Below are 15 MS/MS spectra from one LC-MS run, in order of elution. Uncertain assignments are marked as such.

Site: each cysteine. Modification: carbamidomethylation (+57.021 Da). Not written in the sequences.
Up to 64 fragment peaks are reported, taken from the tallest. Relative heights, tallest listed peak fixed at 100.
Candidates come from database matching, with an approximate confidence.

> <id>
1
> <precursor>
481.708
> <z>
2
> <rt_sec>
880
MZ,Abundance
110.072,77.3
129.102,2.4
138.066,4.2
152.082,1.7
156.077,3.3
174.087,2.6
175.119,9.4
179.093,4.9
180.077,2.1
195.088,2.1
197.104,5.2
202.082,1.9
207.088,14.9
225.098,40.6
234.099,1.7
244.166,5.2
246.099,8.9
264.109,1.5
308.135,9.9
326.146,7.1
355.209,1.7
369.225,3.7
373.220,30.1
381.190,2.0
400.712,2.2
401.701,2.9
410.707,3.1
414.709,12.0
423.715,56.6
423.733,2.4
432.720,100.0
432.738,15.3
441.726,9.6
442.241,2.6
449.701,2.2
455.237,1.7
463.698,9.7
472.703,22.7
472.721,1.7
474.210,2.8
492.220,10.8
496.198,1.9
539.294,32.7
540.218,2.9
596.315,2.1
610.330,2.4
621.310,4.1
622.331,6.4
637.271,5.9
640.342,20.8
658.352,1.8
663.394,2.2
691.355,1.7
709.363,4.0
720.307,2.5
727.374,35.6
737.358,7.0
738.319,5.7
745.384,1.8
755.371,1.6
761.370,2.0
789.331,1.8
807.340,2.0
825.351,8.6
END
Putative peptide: HSTPS[Phospho]PTR [99%]
Interpreted peaks: 175.12 y1; 373.22 y3; 540.22 y4; 637.27 y5; 738.32 y6; 825.35 y7; 225.10 b2; 326.15 b3; 355.21 y3-H2O; 442.24 y4-H3PO4; 539.29 y5-H3PO4; 640.34 y6-H3PO4; 720.31 y6-H2O; 727.37 y7-H3PO4; 807.34 y7-H2O; 207.09 b2-H2O; 308.14 b3-H2O; 492.22 b5-H3PO4; 197.10 a2; 432.72 parent-H3PO4++; 472.70 parent-H2O++; 110.07 imm. H

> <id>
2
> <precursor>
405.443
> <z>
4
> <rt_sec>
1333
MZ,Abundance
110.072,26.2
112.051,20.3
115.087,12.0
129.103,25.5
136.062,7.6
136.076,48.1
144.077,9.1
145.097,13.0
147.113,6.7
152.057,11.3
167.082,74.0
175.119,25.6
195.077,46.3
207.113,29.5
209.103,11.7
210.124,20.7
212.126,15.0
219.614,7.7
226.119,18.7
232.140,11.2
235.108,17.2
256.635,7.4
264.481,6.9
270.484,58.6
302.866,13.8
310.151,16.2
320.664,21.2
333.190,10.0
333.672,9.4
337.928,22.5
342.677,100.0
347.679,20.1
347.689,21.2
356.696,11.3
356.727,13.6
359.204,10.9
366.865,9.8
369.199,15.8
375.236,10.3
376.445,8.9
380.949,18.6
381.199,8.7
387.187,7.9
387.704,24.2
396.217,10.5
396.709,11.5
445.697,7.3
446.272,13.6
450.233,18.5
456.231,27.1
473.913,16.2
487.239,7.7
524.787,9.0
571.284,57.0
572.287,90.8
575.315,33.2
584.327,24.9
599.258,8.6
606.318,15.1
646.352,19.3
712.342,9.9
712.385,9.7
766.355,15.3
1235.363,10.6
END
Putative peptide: TAHYGS[Phospho]LPQKSHGR [99%]
Interpreted peaks: 175.12 y1; 232.14 y2; 369.20 y3; 456.23 y4; 584.33 y5; 712.39 y6; 356.70 y6++; 270.48 y7+++; 310.15 b3; 219.61 y4-H2O++; 347.69 y6-H2O++; 396.22 y7-H2O++; 396.71 y7-NH3++; 524.79 y10-H3PO4++; 606.32 y11-H3PO4++; 599.26 b6-H3PO4; 712.34 b7-H3PO4; 145.10 a2; 380.95 parent-H3PO4++++; 110.07 imm. H; 136.08 imm. Y; 381.20 parent-H3PO4++++ isotope

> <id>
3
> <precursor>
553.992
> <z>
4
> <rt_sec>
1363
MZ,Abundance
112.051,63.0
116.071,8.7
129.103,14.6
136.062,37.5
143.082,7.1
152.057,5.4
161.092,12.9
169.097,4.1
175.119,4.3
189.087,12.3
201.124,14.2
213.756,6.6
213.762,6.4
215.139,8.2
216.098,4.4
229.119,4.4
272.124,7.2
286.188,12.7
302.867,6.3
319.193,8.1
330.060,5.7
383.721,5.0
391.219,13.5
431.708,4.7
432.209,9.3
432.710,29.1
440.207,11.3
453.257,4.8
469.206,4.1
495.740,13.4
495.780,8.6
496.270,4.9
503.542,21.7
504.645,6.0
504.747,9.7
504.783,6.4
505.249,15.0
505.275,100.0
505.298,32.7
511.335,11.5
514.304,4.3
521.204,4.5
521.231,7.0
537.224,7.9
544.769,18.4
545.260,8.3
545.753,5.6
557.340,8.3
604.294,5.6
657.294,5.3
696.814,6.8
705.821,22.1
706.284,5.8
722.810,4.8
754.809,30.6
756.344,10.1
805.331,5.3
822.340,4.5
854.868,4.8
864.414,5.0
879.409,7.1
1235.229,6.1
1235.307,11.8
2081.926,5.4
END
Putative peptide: STTSQVTPAEEKDGHS[Phospho]PM[Oxidation]SK [65%]; STTSQVTPAEEKDGHSPM[Oxidation]S[Phospho]K [25%]
Same sequence; the site is what is uncertain.
Interpreted peaks under the best match: 706.28 y12++; 754.81 y13++; 503.54 y13+++; 805.33 y14++; 537.22 y14+++; 854.87 y15++; 189.09 b2; 604.29 b6; 129.10 y1-H2O; 657.29 y12-H3PO4++; 705.82 y13-H3PO4++; 722.81 y13-CH4SO++; 756.34 y14-H3PO4++; 272.12 b3-H2O; 161.09 a2

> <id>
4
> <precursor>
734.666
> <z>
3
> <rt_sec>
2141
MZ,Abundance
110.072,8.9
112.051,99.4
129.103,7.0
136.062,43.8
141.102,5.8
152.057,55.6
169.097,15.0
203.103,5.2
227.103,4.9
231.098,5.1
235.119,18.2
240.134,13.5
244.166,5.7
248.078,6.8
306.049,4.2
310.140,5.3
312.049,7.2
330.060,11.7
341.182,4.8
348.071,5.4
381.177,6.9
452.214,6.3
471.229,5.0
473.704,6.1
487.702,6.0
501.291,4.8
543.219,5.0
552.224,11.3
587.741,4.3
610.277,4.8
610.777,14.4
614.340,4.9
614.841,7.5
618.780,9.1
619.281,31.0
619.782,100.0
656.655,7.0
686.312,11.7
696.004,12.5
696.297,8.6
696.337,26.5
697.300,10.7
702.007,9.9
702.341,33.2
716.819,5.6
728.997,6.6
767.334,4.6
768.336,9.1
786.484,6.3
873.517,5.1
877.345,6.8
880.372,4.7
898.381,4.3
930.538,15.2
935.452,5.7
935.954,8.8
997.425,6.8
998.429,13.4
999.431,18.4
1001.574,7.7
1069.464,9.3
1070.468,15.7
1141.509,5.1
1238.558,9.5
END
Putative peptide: HPGGGESDAS[Phospho]PEAGSGGGGVALKK [75%]; HPGGGES[Phospho]DASPEAGSGGGGVALKK [10%]
Same sequence; the site is what is uncertain.
Interpreted peaks under the best match: 786.48 y9; 873.52 y10; 930.54 y11; 1001.57 y12; 501.29 y12++; 614.34 y14++; 235.12 b2; 129.10 y1-H2O; 935.45 y22-H3PO4++; 877.35 b10-H3PO4; 487.70 b11-H3PO4++; 552.22 b12-H3PO4++; 587.74 b13-H3PO4++; 702.01 parent-H3PO4+++; 729.00 parent-NH3+++; 110.07 imm. H; 935.95 y22-H3PO4++ isotope

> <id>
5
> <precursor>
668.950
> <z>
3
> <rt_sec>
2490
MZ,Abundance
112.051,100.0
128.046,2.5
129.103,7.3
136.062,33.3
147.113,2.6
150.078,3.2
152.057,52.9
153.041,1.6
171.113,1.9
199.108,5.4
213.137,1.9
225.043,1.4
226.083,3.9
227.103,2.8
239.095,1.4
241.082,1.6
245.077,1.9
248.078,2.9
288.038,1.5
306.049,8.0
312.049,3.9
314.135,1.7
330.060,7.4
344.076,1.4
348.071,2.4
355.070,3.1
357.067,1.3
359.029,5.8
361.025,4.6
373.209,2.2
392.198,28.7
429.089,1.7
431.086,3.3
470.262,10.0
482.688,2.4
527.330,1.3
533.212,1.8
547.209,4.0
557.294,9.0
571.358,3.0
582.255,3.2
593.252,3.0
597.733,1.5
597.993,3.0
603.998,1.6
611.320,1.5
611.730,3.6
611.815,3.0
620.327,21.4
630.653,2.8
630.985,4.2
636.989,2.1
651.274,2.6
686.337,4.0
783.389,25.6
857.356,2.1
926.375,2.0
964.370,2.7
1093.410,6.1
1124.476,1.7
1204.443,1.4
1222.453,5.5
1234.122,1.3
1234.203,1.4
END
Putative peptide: TPS[Phospho]PKEEDEEPESPPEK [98%]
Interpreted peaks: 147.11 y1; 373.21 y3; 470.26 y4; 557.29 y5; 686.34 y6; 783.39 y7; 392.20 y7++; 199.11 b2; 964.37 b8; 482.69 b8++; 1093.41 b9; 547.21 b9++; 1222.45 b10; 611.73 b10++; 129.10 y1-H2O; 1124.48 b10-H3PO4; 1204.44 b10-H2O; 171.11 a2; 314.14 internal-PES

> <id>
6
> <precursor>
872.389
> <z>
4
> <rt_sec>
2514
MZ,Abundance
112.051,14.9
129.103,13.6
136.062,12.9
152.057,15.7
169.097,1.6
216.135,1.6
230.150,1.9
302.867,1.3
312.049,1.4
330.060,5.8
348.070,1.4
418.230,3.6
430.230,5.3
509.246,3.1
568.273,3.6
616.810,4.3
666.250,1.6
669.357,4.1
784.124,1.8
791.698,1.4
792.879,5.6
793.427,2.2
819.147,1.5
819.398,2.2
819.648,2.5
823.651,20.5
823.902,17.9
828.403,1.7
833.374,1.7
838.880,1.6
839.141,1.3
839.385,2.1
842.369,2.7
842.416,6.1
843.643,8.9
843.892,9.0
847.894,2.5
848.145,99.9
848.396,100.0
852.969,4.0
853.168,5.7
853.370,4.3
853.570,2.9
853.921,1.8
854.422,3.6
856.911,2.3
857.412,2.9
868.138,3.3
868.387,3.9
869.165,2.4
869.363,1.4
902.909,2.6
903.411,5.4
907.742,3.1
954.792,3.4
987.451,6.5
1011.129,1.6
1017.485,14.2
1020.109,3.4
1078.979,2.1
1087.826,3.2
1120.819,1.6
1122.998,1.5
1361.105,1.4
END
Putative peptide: KTEAPAAPAAQETKS[Phospho]DGAPAS[Phospho]DSKPGSSEAAPSSK [45%]; KTEAPAAPAAQET[Phospho]KSDGAPAS[Phospho]DSKPGSSEAAPSSK [40%]
Same sequence; the site is what is uncertain.
Interpreted peaks under the best match: 418.23 y4; 1017.49 y11; 509.25 y11++; 616.81 y13++; 230.15 b2; 430.23 b4; 669.36 b7; 838.88 b16++; 902.91 b18++; 129.10 y1-H2O; 216.14 y2-H2O; 903.41 y10-NH3; 792.88 y17-H3PO4++; 828.40 y18-H3PO4++; 868.39 y18-H2O++; 856.91 y19-H3PO4++; 853.92 b18-H3PO4++; 1078.98 b22-H3PO4++; 847.89 parent-H3PO4++++; 868.14 parent-NH3++++; 839.39 b16++ isotope; 854.42 b18-H3PO4++ isotope; 857.41 y19-H3PO4++ isotope

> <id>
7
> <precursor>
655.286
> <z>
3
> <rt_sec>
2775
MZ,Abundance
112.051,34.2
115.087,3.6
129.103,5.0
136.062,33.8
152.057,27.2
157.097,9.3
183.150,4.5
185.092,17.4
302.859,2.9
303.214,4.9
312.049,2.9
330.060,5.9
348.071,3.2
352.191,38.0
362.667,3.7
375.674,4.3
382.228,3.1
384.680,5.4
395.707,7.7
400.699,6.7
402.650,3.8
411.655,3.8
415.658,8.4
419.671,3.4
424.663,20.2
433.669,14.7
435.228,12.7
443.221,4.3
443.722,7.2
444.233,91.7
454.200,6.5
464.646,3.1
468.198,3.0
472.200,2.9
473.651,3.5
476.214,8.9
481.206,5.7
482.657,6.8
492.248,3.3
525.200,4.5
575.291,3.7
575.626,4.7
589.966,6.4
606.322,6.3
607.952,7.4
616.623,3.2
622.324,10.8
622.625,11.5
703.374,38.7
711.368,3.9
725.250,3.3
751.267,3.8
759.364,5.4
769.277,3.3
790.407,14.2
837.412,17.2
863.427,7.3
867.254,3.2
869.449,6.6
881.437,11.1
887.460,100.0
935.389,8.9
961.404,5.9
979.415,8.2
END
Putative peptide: T[Phospho]SSKESS[Phospho]PIPSPTSDRK [15%]; TS[Phospho]SKESS[Phospho]PIPSPTSDRK [15%]; TSS[Phospho]KESS[Phospho]PIPSPTSDRK [10%]; T[Phospho]SSKES[Phospho]SPIPSPTSDRK [10%]
Same sequence; the site is what is uncertain.
Interpreted peaks under the best match: 303.21 y2; 606.32 y5; 703.37 y6; 352.19 y6++; 790.41 y7; 395.71 y7++; 887.46 y8; 444.23 y8++; 867.25 b7; 482.66 b8++; 129.10 y1-H2O; 869.45 y8-H2O; 435.23 y8-H2O++; 769.28 b7-H3PO4; 433.67 b8-H3PO4++; 473.65 b8-H2O++; 979.42 b9-H3PO4; 622.63 parent-H3PO4+++; 157.10 internal-PS-CO; 185.09 internal-PS

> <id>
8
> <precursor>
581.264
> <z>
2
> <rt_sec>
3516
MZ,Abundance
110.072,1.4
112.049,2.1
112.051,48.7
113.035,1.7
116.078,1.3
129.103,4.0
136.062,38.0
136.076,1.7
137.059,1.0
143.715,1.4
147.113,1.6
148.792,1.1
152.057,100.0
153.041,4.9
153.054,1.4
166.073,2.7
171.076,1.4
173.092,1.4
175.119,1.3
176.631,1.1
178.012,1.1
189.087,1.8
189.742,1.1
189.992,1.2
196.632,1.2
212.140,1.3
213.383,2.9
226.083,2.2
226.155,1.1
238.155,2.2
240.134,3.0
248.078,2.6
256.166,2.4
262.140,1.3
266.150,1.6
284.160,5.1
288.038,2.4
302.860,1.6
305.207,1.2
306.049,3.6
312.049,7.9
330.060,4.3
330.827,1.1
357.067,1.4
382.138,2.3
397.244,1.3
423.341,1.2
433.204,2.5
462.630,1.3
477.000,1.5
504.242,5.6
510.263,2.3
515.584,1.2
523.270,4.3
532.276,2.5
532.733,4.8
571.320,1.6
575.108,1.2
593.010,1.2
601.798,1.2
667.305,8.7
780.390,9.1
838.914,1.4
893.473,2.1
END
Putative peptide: S[Phospho]TILYAGNDK [60%]; ST[Phospho]ILYAGNDK [30%]
Same sequence; the site is what is uncertain.
Interpreted peaks under the best match: 147.11 y1; 262.14 y2; 433.20 y4; 504.24 y5; 667.31 y6; 780.39 y7; 893.47 y8; 382.14 b3; 129.10 y1-H2O; 171.08 b2-H3PO4; 284.16 b3-H3PO4; 397.24 b4-H3PO4; 532.28 parent-H3PO4++; 136.08 imm. Y

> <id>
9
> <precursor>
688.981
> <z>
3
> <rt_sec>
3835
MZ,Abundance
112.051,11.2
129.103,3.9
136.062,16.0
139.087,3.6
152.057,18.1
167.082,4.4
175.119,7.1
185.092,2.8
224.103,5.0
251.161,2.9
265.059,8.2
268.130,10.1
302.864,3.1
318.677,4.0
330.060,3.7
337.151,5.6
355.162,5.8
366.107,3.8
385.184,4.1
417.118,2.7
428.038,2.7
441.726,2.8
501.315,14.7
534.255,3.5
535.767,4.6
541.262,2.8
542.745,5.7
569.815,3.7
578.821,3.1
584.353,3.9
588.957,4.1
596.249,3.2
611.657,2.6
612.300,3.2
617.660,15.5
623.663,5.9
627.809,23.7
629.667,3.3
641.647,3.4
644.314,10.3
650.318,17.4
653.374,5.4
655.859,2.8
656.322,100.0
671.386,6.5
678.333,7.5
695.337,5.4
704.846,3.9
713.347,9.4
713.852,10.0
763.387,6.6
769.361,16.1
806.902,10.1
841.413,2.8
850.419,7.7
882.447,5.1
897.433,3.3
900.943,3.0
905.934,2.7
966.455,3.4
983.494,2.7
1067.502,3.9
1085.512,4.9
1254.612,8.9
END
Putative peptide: S[Phospho]PTSSVATPSSTIST[Phospho]PTKR [90%]; S[Phospho]PTSSVATPSSTIS[Phospho]TPTKR [10%]
Same sequence; the site is what is uncertain.
Interpreted peaks under the best match: 175.12 y1; 501.32 y4; 251.16 y4++; 769.36 y6; 385.18 y6++; 882.45 y7; 441.73 y7++; 983.49 y8; 535.77 y9++; 1254.61 y11; 627.81 y11++; 678.33 y12++; 713.85 y13++; 763.39 y14++; 806.90 y15++; 850.42 y16++; 900.94 y17++; 265.06 b2; 366.11 b3; 584.35 y5-H3PO4; 671.39 y6-H3PO4; 578.82 y11-H3PO4++; 704.85 y13-H2O++; 841.41 y16-H2O++; 167.08 b2-H3PO4; 268.13 b3-H3PO4; 355.16 b4-H3PO4; 541.26 b6-H3PO4; 612.30 b7-H3PO4; 713.35 b8-H3PO4; 897.43 b10-H3PO4; 1085.51 b12-H3PO4; 656.32 parent-H3PO4+++; 185.09 internal-PS

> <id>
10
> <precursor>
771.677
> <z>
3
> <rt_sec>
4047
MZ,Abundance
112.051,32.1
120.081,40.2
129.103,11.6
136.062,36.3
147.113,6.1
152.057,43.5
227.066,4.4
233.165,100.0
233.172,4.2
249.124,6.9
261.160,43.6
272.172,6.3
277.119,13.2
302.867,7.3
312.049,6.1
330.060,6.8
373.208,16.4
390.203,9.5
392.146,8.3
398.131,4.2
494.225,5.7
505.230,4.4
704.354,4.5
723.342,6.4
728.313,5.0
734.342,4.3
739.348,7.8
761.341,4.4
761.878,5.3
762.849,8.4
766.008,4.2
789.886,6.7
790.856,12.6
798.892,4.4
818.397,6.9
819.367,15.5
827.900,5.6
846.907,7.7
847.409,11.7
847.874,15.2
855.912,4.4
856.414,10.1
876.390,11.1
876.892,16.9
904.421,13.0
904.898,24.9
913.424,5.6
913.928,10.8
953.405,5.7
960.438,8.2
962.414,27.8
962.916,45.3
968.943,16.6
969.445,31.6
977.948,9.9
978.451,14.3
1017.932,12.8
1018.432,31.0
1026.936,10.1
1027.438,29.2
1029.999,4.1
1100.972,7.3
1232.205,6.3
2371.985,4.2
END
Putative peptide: LFEDGGGGGGGSGGGGRPTLSS[Phospho]PEK [60%]; LFEDGGGGGGGSGGGGRPTLS[Phospho]SPEK [20%]; LFEDGGGGGGGSGGGGRPT[Phospho]LSSPEK [5%]
Same sequence; the site is what is uncertain.
Interpreted peaks under the best match: 147.11 y1; 373.21 y3; 790.86 y17++; 819.37 y18++; 847.87 y19++; 876.39 y20++; 904.90 y21++; 962.41 y22++; 1026.94 y23++; 261.16 b2; 390.20 b3; 505.23 b4; 129.10 y1-H2O; 798.89 y19-H3PO4++; 855.91 y21-H3PO4++; 913.42 y22-H3PO4++; 953.41 y22-H2O++; 977.95 y23-H3PO4++; 1017.93 y23-H2O++; 728.31 b18-NH3++; 233.17 a2; 766.01 parent-NH3+++; 249.12 internal-FE-CO; 277.12 internal-FE; 392.15 internal-FED; 120.08 imm. F; 876.89 y20++ isotope; 913.93 y22-H3PO4++ isotope; 962.92 y22++ isotope; 978.45 y23-H3PO4++ isotope

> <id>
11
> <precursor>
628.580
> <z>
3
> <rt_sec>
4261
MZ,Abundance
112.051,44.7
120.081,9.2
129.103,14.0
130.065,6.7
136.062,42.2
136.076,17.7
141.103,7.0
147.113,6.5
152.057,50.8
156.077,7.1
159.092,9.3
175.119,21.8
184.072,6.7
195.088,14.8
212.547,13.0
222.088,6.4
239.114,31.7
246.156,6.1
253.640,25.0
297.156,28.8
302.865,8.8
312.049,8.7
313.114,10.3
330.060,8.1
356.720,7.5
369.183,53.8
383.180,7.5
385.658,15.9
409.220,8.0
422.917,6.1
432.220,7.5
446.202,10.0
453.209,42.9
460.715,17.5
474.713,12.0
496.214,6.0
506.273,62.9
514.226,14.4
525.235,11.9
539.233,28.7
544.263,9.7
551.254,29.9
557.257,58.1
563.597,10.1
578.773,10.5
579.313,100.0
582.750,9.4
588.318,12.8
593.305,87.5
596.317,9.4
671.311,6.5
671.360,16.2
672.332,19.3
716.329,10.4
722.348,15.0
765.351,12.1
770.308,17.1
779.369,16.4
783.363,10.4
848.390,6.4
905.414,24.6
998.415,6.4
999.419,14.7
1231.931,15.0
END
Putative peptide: THSTSS[Phospho]SLGS[Phospho]GESPFSR [50%]; THSTSSS[Phospho]LGS[Phospho]GESPFSR [35%]; THS[Phospho]TSSSLGS[Phospho]GESPFSR [5%]
Same sequence; the site is what is uncertain.
Interpreted peaks under the best match: 175.12 y1; 409.22 y3; 506.27 y4; 253.64 y4++; 593.31 y5; 297.16 y5++; 722.35 y6; 779.37 y7; 239.11 b2; 514.23 b5; 848.39 y8-H3PO4; 905.41 y9-H3PO4; 453.21 y9-H3PO4++; 496.21 b5-H2O; 783.36 b8-H3PO4; 120.08 imm. F

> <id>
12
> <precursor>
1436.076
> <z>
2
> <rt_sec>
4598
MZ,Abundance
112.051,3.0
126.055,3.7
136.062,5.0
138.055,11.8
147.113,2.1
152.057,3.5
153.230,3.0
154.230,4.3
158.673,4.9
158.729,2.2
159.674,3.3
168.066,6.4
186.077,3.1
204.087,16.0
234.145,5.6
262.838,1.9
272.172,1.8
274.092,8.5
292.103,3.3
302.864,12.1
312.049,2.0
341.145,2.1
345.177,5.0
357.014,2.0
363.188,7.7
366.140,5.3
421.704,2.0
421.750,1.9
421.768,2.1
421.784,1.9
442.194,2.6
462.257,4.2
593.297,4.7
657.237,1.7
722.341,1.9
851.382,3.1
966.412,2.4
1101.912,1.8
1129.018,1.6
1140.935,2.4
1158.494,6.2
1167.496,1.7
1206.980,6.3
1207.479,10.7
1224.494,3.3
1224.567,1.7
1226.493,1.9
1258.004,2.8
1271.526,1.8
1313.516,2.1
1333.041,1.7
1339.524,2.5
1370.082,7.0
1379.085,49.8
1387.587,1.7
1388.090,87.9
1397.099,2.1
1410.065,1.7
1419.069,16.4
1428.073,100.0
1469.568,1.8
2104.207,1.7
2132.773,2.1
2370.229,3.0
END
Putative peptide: ETQTPLATHQS[Phospho]EEDEEDEEMVESK [50%]; ETQT[Phospho]PLATHQSEEDEEDEEMVESK [25%]; ETQTPLAT[Phospho]HQSEEDEEDEEMVESK [10%]
Same sequence; the site is what is uncertain.
Interpreted peaks under the best match: 147.11 y1; 234.15 y2; 363.19 y3; 462.26 y4; 593.30 y5; 722.34 y6; 851.38 y7; 966.41 y8; 1224.49 y10; 1339.52 y11; 345.18 y3-H2O; 1207.48 y10-NH3; 341.15 b3-H2O; 442.19 b4-H2O; 2132.77 b18-NH3

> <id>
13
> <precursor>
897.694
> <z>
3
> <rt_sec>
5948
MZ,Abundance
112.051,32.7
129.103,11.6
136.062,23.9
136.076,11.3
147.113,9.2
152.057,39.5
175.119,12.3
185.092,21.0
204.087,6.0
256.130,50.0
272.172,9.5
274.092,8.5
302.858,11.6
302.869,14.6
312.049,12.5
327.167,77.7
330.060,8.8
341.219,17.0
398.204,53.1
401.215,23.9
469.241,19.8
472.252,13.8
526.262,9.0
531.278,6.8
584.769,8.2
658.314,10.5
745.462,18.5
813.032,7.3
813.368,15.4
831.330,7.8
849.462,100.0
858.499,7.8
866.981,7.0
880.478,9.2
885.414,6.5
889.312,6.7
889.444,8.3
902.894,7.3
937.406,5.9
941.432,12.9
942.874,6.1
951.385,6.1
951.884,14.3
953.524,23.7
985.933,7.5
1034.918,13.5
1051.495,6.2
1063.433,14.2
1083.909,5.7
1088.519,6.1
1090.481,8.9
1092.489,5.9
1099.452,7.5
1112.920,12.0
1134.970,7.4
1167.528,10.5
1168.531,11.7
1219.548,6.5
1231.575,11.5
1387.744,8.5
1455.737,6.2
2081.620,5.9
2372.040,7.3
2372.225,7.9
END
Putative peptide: [Acetyl]-AAAAAAGPS[Phospho]PGSGPGDS[Phospho]PEGPEGEAPER [70%]; [Acetyl]-AAAAAAGPS[Phospho]PGS[Phospho]GPGDSPEGPEGEAPER [15%]
Same sequence; the site is what is uncertain.
Interpreted peaks under the best match: 175.12 y1; 401.22 y3; 472.25 y4; 658.31 y6; 941.43 y9; 1167.53 y11; 951.39 y19++; 185.09 b2; 256.13 b3; 327.17 b4; 398.20 b5; 469.24 b6; 526.26 b7; 942.87 y19-NH3++; 1168.53 y11 isotope

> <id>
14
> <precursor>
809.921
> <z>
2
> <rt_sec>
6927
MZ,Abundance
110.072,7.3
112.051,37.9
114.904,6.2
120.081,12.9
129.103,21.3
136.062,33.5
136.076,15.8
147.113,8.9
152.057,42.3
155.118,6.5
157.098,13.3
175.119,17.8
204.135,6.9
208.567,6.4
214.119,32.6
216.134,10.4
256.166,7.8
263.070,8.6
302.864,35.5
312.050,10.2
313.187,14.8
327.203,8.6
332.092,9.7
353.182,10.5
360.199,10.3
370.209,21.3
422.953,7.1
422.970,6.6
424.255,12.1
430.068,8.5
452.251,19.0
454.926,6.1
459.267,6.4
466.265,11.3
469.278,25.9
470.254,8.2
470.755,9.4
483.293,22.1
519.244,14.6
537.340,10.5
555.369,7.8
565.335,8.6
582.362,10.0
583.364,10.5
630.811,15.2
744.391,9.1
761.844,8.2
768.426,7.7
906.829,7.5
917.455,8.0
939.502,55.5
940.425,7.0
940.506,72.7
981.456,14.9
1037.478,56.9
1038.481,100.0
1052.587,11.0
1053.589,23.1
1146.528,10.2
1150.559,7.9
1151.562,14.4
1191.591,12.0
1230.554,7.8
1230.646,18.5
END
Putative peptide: GVVNVLPGSGS[Phospho]LVGQR [65%]; GVVNVLPGS[Phospho]GSLVGQR [35%]
Same sequence; the site is what is uncertain.
Interpreted peaks under the best match: 175.12 y1; 360.20 y3; 459.27 y4; 940.43 y9; 1037.48 y10; 519.24 y10++; 1150.56 y11; 157.10 b2; 256.17 b3; 370.21 b4; 469.28 b5; 582.36 b6; 939.50 y10-H3PO4; 470.25 y10-H3PO4++; 1052.59 y11-H3PO4; 353.18 b4-NH3; 452.25 b5-NH3; 565.34 b6-NH3; 129.10 a2; 313.19 internal-VVN; 327.20 internal-NVL; 424.26 internal-NVLP; 470.76 y10-H3PO4++ isotope

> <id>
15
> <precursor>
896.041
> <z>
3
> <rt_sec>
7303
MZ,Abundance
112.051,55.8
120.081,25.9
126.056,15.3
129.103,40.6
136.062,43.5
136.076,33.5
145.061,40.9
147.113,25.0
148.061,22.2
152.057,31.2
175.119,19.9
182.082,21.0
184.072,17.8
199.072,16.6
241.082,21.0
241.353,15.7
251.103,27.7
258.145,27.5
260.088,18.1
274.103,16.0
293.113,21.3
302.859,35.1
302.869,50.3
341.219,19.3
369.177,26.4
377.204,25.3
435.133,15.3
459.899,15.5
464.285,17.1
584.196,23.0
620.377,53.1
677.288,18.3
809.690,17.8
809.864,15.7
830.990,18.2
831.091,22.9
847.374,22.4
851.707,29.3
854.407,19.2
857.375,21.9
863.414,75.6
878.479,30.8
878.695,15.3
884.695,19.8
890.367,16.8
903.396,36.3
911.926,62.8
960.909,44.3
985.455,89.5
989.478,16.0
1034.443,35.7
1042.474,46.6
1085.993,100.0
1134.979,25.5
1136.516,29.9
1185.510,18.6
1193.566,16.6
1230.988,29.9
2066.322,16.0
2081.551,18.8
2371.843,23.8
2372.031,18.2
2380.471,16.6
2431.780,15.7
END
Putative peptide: GSGDTSNFDDYEEEDIRVS[Phospho]ITEK [90%]
Interpreted peaks: 147.11 y1; 377.20 y3; 903.40 y14++; 960.91 y15++; 1034.44 y16++; 1134.98 y18++; 1185.51 y19++; 145.06 b2; 129.10 y1-H2O; 258.15 y2-H2O; 464.29 y8-H3PO4++; 854.41 y14-H3PO4++; 911.93 y15-H3PO4++; 985.46 y16-H3PO4++; 1042.47 y17-H3PO4++; 1085.99 y18-H3PO4++; 1136.52 y19-H3PO4++; 184.07 b3-H2O; 890.37 parent-NH3+++; 260.09 internal-SGD; 274.10 internal-GDT; 293.11 internal-YE; 120.08 imm. F; 136.08 imm. Y

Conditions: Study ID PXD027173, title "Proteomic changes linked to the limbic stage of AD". Sample from Homo sapiens. Cryostat sections lysed in SDS/DTT, alkylated, ethanol precipitated; lysines chemically acetylated with NAS-d3 for global/acetylome, or Fe(III)-IMAC phosphopeptide enrichment; tryptic digestion; nanoLC C18 on Q Exactive HF-X, top20 or top15 DDA. Sample details: material: brain tissue, entorhinal cortex; clinical group: Alzheimer's disease (Braak stage III-IV); extract: Fe(III)-IMAC phosphopeptide enrichment. The digesting enzyme was trypsin. The fragments were produced by HCD.